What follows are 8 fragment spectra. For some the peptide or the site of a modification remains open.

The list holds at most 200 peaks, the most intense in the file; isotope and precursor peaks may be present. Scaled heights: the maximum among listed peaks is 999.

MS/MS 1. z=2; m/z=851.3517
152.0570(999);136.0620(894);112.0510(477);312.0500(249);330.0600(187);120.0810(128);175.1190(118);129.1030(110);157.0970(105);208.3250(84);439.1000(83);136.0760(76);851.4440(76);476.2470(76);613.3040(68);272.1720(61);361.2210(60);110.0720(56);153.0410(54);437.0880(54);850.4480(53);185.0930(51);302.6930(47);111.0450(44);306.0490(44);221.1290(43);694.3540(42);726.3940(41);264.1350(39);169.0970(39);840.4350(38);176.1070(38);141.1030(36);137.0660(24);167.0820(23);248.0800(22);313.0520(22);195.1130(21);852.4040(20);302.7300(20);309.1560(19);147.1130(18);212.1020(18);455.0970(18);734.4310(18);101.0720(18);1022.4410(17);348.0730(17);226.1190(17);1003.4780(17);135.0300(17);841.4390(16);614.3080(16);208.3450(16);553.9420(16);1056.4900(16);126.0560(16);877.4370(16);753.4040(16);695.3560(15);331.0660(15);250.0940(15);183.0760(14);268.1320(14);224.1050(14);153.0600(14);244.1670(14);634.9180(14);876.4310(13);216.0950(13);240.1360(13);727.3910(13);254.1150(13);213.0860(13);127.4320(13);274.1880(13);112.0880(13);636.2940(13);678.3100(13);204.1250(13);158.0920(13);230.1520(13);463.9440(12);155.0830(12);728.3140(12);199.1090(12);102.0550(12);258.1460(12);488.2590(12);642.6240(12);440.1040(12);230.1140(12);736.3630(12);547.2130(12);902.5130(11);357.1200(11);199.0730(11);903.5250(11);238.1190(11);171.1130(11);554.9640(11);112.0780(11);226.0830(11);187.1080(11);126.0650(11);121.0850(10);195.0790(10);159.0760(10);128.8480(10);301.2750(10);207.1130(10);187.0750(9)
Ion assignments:
m/z 102.0550: Imm-E
m/z 110.0720: Imm-H
m/z 112.0880: Imm-R-NH3
m/z 120.0810: Imm-F
m/z 121.0850: Imm-F M+1
m/z 158.0920: y1-NH3
m/z 175.1190: y1
m/z 274.1880: y2
m/z 361.2210: y3
m/z 476.2470: y4
m/z 547.2130: b5-H3PO4
m/z 613.3040: y5
m/z 614.3080: y5 M+1
m/z 726.3940: y6
m/z 727.3910: y6 M+1
m/z 840.4350: y7
m/z 841.4390: y7 M+1
Candidate: FT[Phospho]NSDSENLHDSVR selected as M+1
ID confidence: 90%
Chemical formula: C66H102N21O30P
Calculated monoisotopic mass: 1699.6839 Da
Bonds covered: 7 of 13
Neutral mass: 1700.689 Da (M+1 peak)
Residues the ladder does not order: F1-E7

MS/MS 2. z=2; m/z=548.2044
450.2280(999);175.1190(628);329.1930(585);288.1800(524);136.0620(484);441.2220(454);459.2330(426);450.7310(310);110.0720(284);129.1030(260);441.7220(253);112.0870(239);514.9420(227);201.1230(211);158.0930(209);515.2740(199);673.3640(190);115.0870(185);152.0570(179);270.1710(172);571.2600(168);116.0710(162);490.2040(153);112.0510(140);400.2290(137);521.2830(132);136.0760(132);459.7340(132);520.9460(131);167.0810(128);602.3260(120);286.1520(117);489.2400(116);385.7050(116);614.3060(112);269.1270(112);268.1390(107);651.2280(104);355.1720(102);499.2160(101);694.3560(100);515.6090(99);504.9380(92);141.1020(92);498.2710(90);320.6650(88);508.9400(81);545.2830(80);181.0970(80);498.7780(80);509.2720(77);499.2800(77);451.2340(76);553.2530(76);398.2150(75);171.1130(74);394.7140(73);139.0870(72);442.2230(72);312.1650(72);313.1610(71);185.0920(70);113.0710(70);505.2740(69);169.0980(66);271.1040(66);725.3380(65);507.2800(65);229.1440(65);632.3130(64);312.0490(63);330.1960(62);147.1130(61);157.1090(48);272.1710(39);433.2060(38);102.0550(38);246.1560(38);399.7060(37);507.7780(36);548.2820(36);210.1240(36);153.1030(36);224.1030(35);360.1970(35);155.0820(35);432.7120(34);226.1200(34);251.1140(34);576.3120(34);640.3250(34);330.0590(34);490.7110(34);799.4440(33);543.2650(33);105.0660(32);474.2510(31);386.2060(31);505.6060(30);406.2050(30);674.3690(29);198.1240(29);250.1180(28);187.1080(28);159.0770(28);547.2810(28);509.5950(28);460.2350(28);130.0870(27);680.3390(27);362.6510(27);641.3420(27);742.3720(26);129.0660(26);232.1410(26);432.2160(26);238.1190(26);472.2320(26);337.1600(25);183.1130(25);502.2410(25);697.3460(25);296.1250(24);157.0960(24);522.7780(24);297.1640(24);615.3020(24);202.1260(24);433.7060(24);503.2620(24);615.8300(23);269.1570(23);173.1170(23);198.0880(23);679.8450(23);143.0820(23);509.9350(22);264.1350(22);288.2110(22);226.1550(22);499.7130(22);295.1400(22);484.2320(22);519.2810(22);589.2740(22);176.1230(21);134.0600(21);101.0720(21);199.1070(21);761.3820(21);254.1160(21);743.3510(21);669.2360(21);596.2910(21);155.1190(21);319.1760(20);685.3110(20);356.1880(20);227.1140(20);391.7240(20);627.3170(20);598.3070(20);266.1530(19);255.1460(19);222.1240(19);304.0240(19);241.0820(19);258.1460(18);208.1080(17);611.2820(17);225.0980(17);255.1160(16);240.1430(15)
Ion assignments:
m/z 102.0550: a1
m/z 112.0870: Imm-R-NH3
m/z 157.1090: y1-H2O
m/z 158.0930: y1-NH3
m/z 175.1190: y1
m/z 176.1230: y1 M+1
m/z 232.1410: y2
m/z 268.1390: b2-H2O
m/z 269.1270: b2-NH3
m/z 286.1520: b2
m/z 312.1650: y3-NH3
m/z 329.1930: y3
m/z 330.1960: y3 M+1
m/z 355.1720: b3-H3PO4
m/z 398.2150: y4-H3PO4
m/z 499.2160: p-H3PO4^2
m/z 499.7130: p-H3PO4^2 M+1
m/z 502.2410: b4-H3PO4
m/z 545.2830: y5-H3PO4
m/z 669.2360: b5-H3PO4
Candidate: ERS[Phospho]FS[Phospho]PGR
ID confidence: 95%
Chemical formula: C39H64N14O19P2
Calculated monoisotopic mass: 1094.3947 Da
Precursor mass error: -0.4 ppm
Bonds covered: 4 of 7
From protein: Far upstream element-binding protein 2 (NCU09352, Q7S2N6)
Residues: 182-189
Protein's organism: Neurospora crassa
Neutral mass: 1094.394 Da
Residues the ladder does not order: E1-R2, S3-S5

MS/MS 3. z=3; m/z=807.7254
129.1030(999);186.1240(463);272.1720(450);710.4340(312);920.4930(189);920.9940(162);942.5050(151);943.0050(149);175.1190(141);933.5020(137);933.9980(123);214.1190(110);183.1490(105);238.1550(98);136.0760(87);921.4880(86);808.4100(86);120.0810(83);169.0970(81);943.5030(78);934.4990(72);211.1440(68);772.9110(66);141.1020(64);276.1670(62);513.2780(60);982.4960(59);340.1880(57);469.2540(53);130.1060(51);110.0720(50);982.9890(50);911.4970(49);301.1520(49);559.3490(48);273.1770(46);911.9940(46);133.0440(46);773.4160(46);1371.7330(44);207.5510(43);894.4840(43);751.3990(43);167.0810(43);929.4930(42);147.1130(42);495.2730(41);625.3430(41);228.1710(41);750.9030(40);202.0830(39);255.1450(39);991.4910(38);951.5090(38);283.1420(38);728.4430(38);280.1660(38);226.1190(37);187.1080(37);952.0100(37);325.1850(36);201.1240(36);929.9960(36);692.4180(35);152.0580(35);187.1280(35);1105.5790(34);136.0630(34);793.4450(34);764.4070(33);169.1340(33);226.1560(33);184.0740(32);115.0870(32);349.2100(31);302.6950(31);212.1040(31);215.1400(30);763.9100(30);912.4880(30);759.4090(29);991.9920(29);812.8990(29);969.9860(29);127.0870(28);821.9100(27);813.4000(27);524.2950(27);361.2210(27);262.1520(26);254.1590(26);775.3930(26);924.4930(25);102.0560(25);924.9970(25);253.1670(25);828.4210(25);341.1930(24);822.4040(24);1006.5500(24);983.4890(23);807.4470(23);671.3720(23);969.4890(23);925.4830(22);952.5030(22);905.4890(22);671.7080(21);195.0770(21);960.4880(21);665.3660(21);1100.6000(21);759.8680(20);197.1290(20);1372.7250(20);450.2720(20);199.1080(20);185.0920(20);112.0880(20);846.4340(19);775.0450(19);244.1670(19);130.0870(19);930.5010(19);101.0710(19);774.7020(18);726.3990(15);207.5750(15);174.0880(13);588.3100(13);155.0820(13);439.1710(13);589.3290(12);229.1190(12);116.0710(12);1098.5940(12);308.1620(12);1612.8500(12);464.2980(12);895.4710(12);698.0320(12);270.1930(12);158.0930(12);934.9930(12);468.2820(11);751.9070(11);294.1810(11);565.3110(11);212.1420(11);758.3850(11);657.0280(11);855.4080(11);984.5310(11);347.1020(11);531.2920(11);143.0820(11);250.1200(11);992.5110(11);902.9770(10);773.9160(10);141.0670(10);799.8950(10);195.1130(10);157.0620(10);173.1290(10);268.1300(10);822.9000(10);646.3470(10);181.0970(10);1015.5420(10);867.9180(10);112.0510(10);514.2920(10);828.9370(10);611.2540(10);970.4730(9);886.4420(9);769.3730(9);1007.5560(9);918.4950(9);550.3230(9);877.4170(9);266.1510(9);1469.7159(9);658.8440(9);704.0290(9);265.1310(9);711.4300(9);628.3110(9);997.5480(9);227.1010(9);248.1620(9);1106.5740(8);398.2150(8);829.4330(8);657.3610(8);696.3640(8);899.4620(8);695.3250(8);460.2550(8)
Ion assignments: no ion series assigned
Candidate: unknown
Neutral mass: 2420.154 Da

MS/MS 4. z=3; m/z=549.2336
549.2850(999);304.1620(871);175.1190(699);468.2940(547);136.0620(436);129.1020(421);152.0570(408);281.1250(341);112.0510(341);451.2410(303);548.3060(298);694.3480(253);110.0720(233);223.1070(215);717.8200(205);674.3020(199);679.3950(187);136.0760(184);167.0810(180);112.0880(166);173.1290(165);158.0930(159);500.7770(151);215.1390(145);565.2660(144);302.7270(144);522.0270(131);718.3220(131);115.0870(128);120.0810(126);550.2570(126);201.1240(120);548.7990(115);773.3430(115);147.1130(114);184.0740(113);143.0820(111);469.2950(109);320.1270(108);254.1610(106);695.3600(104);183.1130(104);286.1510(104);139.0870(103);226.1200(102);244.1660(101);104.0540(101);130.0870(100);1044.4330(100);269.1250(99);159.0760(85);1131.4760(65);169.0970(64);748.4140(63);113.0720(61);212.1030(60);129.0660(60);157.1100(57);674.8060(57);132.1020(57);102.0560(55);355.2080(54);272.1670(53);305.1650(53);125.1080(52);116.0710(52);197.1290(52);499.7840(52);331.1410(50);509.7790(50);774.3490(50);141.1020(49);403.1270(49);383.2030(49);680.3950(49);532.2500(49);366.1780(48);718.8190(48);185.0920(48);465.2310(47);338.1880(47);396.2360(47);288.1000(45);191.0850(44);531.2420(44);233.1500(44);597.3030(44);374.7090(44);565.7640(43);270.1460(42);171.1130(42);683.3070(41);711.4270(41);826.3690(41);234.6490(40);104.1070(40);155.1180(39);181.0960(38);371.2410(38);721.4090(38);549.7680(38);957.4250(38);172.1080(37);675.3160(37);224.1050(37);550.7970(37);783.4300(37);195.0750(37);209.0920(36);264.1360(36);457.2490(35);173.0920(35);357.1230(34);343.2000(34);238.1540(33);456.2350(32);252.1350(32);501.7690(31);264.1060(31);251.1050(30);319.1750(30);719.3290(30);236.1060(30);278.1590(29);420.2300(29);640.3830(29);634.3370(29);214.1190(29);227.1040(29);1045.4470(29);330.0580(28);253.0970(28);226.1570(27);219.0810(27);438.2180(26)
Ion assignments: no ion series assigned
Candidate: none found
Neutral mass: 1644.679 Da

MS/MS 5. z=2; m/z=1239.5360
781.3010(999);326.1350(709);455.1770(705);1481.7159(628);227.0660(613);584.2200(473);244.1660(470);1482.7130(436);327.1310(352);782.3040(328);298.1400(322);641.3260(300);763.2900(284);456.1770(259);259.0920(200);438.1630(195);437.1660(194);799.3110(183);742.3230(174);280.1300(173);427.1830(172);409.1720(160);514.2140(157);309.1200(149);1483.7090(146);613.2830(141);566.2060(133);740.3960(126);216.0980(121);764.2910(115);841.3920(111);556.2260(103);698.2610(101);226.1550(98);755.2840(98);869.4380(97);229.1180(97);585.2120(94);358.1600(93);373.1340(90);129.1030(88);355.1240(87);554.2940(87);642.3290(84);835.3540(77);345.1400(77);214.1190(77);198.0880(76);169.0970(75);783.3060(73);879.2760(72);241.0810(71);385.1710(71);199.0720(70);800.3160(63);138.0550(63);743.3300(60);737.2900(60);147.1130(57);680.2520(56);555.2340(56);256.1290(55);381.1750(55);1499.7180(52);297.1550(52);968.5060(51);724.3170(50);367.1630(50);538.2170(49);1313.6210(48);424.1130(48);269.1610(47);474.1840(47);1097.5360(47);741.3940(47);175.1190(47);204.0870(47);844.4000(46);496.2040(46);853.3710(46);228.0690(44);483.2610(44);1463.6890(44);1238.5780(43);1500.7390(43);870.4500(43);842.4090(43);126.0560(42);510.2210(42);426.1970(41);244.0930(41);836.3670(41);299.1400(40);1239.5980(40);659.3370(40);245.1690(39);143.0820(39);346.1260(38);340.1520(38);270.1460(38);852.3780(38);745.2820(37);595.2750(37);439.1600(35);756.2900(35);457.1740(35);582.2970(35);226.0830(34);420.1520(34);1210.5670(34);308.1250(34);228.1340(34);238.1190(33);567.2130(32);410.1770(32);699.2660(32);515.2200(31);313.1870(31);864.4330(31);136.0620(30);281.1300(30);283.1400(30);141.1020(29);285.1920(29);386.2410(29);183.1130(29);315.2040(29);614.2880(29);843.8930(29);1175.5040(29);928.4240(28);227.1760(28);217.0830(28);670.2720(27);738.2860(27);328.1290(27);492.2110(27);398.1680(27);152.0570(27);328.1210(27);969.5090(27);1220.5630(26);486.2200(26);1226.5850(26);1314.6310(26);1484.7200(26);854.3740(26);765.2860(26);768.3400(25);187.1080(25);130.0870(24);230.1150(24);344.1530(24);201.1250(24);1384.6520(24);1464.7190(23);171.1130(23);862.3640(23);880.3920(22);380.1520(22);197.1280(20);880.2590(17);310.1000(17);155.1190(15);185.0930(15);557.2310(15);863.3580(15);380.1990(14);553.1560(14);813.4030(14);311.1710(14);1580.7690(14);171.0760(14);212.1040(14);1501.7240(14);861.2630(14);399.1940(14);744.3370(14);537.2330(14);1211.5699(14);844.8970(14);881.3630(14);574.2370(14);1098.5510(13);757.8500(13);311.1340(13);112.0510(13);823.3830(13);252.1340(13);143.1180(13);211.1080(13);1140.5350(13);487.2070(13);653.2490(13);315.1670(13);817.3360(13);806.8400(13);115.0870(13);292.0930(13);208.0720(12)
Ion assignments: no ion series assigned
Candidate: unidentified
Neutral mass: 2477.057 Da

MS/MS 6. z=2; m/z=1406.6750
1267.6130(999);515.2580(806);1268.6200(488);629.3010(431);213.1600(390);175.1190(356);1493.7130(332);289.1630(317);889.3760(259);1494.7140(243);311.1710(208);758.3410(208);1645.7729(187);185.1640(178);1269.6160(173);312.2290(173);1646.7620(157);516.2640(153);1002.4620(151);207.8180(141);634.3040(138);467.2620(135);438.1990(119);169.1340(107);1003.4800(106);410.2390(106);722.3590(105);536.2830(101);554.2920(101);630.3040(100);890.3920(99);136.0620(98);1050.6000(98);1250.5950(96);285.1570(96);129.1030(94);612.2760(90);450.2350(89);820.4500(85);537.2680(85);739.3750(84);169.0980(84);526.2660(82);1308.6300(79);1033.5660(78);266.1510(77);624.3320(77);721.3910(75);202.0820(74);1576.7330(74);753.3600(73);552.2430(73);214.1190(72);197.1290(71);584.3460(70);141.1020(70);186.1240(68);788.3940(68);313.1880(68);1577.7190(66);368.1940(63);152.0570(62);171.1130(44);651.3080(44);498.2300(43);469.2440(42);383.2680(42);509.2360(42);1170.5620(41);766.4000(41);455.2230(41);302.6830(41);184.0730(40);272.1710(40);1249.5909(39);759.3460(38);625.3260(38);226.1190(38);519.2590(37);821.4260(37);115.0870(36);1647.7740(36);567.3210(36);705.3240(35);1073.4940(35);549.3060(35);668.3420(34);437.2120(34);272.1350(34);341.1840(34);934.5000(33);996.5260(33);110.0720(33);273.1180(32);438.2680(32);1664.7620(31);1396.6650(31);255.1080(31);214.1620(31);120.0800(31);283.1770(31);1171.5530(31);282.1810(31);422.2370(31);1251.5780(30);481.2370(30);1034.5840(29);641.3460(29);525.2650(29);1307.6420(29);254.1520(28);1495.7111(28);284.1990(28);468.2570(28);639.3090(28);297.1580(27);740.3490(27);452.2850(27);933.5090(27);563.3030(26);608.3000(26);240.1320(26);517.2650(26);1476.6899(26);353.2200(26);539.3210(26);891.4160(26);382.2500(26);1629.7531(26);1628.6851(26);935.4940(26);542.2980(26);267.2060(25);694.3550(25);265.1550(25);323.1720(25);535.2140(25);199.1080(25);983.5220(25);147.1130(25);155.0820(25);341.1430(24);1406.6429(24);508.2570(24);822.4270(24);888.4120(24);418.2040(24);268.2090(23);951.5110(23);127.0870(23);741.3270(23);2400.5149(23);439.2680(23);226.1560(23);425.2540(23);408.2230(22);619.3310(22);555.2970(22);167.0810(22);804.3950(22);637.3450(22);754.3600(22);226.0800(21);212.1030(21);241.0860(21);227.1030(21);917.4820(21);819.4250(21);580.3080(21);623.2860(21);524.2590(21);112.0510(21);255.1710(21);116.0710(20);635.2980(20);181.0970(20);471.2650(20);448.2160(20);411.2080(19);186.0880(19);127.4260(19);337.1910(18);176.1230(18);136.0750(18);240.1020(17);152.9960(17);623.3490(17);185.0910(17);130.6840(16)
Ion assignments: no ion series assigned
Candidate: unknown
Neutral mass: 2811.335 Da

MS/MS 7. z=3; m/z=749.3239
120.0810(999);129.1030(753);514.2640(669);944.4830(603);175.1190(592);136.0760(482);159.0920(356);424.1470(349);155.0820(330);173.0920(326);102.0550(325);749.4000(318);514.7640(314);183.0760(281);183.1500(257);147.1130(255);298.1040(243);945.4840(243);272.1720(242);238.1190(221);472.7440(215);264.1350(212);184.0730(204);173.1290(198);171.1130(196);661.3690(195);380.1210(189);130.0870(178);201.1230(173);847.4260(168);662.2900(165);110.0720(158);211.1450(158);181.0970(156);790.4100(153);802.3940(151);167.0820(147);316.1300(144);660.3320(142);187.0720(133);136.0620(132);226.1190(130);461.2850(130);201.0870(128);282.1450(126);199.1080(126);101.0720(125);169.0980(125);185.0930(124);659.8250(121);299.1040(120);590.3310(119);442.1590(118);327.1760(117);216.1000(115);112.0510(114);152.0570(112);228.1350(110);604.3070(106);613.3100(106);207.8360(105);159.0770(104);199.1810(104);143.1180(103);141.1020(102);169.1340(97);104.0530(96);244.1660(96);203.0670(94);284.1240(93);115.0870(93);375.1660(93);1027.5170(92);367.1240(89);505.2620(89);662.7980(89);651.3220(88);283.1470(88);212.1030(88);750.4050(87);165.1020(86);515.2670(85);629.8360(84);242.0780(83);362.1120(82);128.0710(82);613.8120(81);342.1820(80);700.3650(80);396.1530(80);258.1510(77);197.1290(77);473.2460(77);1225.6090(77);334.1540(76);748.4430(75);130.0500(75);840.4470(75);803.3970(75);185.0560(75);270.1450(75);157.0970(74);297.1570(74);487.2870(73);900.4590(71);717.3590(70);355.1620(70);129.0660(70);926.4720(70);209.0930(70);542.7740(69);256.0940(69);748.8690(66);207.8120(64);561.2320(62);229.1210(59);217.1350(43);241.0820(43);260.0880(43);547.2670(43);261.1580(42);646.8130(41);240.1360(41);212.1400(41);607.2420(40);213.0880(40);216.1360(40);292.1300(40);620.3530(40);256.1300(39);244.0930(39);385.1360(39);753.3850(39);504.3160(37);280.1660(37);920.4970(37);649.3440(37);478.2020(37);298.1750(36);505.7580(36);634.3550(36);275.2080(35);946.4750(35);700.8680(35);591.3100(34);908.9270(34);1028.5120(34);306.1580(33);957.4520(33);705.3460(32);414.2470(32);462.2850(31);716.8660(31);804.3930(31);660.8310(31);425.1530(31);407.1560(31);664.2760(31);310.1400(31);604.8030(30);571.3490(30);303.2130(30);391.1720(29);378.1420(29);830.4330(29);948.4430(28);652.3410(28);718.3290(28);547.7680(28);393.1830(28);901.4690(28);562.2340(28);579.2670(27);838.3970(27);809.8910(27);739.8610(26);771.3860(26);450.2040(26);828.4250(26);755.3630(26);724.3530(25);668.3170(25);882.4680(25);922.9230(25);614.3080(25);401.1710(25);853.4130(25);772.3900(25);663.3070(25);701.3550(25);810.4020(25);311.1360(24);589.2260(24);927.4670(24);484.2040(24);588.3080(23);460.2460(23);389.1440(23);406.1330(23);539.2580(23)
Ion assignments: no ion series assigned
Candidate: unassigned
Neutral mass: 2244.950 Da

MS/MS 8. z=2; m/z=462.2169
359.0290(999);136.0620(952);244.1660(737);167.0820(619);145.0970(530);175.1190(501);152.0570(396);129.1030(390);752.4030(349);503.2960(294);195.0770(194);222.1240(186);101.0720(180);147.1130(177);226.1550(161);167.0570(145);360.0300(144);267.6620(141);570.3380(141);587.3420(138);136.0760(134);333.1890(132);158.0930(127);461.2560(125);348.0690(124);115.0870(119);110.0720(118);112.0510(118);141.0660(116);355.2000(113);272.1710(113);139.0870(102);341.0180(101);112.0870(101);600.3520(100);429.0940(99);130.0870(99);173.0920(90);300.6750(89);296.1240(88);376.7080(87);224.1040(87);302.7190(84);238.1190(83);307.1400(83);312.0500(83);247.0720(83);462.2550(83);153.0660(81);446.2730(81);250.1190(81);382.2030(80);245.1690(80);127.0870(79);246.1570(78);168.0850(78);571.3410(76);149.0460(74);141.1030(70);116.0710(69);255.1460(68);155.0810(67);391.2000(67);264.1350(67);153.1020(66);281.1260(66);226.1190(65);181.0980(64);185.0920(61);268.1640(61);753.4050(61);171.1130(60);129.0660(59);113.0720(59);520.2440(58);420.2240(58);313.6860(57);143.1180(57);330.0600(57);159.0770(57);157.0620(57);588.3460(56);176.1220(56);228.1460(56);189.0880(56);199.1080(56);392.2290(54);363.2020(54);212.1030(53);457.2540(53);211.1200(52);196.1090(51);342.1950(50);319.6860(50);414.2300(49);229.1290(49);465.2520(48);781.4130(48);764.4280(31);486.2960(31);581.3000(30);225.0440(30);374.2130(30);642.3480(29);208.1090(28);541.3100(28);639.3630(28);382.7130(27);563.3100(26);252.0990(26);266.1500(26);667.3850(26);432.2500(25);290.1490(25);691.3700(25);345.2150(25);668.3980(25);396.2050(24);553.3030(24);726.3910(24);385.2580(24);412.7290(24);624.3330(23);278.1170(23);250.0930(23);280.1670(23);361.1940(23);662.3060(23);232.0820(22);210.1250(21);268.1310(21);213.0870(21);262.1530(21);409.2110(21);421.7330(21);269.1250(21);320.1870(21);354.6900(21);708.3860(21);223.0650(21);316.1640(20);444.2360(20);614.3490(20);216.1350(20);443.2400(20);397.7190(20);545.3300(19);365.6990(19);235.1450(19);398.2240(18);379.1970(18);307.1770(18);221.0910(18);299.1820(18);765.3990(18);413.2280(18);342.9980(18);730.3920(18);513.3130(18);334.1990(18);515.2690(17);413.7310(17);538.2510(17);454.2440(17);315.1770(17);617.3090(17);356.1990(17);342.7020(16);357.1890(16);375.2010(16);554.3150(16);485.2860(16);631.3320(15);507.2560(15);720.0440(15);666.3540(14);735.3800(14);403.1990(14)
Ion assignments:
m/z 129.1030: y1-H2O
m/z 130.0870: y1-NH3
m/z 147.1130: y1
m/z 195.0770: b2-NH3
m/z 208.1090: y4-NH3^2
m/z 212.1030: b2
m/z 226.1550: y2-H2O
m/z 244.1660: y2
m/z 245.1690: y2 M+1
m/z 281.1260: b3-H3PO4
m/z 345.2150: y3
m/z 356.1990: y7-H3PO4^2
m/z 414.2300: y4-H2O
m/z 432.2500: y4
m/z 545.3300: y5
m/z 614.3490: y6-H3PO4
Candidate: NPS[Phospho]ISTPK
ID confidence: 35%
Lower-ranked matches: NPSIS[Phospho]TPK - 15%; NPSIST[Phospho]PK - 5%
Too few site-determining ions to place the modification firmly.
Neutral mass: 922.419 Da

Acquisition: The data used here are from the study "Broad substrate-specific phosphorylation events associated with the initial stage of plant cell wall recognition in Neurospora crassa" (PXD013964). Sample source (organism): Neurospora crassa. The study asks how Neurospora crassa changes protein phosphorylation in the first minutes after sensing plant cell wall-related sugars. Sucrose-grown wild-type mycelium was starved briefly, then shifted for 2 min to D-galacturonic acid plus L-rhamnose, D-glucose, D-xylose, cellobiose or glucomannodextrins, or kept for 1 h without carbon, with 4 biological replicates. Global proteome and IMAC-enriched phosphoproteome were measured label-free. Protein digestion was performed with trypsin. Run on Q Exactive.